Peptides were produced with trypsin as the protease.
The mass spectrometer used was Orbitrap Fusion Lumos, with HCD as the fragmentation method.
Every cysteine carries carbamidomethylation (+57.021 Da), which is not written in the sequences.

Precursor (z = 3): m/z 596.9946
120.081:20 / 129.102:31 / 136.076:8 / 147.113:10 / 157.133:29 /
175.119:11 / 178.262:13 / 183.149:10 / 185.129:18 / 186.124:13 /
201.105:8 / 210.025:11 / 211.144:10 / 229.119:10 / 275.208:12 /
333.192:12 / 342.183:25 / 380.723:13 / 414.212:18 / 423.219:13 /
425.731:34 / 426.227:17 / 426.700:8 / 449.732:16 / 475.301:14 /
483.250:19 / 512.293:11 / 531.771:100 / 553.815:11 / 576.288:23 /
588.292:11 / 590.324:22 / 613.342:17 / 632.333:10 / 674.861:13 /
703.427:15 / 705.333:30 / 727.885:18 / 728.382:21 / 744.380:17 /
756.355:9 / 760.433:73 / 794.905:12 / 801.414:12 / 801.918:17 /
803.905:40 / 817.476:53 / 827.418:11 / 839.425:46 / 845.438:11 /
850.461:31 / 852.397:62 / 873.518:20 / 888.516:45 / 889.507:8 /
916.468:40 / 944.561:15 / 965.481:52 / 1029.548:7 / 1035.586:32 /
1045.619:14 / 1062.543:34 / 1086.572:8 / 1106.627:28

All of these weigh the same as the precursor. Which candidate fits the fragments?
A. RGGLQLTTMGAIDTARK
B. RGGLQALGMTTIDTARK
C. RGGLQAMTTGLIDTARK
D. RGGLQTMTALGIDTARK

Answer D: RGGLQTMTALGIDTARK.

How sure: 99%
Identified fragments: 147.113 y1+; 475.301 y4+; 590.324 y5+; 760.433 y7+; 380.723 y7++; 873.518 y8+; 944.561 y9+; 1045.619 y10+; 512.293 b5+; 613.342 b6+; 744.380 b7+; 845.438 b8+; 423.219 b8++; 916.468 b9+; 1029.548 b10+; 1086.572 b11+; 129.102 y1-H2O+; 827.418 b8-H2O+; 414.212 b8-H2O++; 449.732 b9-H2O++
Further peaks fit a co-eluting peptide: IAEENGAAFAGGTDLVKK [z=3] - 185.129 b2+; 275.208 y2+; 756.355 b8+; 817.476 y8+; 888.516 y9+; 1035.586 y10+; 1106.627 y11+